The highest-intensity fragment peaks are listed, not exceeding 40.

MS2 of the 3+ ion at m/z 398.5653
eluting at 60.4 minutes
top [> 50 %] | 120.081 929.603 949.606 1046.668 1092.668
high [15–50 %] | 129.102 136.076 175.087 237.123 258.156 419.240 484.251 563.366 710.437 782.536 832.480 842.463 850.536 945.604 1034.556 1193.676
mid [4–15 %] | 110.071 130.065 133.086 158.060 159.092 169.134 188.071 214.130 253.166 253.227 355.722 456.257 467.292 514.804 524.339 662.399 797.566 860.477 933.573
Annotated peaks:
* 563.366 = y(4)
* 710.437 = y(5) +F
* 355.722 = y(5)²⁺
* 258.156 = b(2) +RT
* 484.251 = b(4) +PE
* 514.804 = b(8)²⁺
* 456.257 = a(4)
* 1193.676 = precursor
* 120.081 = imm(F)
Candidates, best first:
  RTPEFLRKF: 0.99
Precursor error: +2.0 ppm | Bonds covered: 4 of 8 | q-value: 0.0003 | Taxon: Homo sapiens | Observed mass: 1192.674 Da | Order not fixed by the main ion series: R1-T2, P3-E4, L6-K8

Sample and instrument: Source organism: Homo sapiens. Protease treatment was omitted before the peptides were measured. Instrument for these spectra: Orbitrap Ascend.